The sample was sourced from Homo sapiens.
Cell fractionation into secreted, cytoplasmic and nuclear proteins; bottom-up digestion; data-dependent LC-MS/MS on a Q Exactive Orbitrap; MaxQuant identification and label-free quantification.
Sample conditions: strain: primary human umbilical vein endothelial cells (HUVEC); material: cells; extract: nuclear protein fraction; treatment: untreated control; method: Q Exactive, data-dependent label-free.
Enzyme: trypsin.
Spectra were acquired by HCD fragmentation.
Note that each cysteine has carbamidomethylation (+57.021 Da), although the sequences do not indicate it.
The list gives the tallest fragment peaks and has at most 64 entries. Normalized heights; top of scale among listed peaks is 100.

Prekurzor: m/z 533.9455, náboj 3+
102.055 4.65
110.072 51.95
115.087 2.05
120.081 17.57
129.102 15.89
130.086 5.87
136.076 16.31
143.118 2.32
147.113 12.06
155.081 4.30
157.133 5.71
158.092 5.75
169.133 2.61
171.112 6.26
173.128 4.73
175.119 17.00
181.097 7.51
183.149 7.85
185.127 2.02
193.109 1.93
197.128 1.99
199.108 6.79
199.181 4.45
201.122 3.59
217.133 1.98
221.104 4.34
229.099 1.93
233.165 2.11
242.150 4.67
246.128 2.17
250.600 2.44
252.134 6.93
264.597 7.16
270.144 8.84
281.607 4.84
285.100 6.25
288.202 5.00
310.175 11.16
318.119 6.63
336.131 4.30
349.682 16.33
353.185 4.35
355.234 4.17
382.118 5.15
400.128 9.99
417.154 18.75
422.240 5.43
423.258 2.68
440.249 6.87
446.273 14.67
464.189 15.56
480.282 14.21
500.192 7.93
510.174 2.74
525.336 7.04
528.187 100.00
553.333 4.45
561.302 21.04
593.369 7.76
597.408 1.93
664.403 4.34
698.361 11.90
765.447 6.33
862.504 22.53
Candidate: HM[+15.9949]DQPLPTAIGLYK
Match confidence: almost certain
Modified residues: oxidation on M2
Calculated mass: 1598.8127 Da
Matched intensity: 66%
Protein: DNA repair protein complementing XP-C cells (XPC, Q01831)
Protein positions: 629-642
Protein's organism: Homo sapiens
Precursor neutral mass: 1598.815 Da
Matched peaks: {"147.113": "y1", "310.175": "y2", "423.258": "y3", "480.282": "y4", "593.369": "y5", "664.403": "y6", "765.447": "y7", "862.504": "y8", "285.100": "b2", "400.128": "b3", "528.187": "b4", "264.597": "b4++", "129.102": "y1-H2O", "130.086": "y1-NH3", "221.104": "b2-CH4SO", "336.131": "b3-CH4SO", "382.118": "b3-H2O", "464.189": "b4-CH4SO", "510.174": "b4-H2O", "500.192": "a4", "143.118": "internal IG-CO", "157.133": "internal AI-CO", "171.112": "internal IG", "181.097": "internal PT-H2O", "185.127": "internal AI", "199.108": "internal PT", "242.150": "internal AIG", "252.134": "internal PTA-H2O", "270.144": "internal PTA", "355.234": "internal AIGL", "440.249": "internal PTAIG", "553.333": "internal PTAIGL", "110.072": "imm. H", "136.076": "imm. Y"}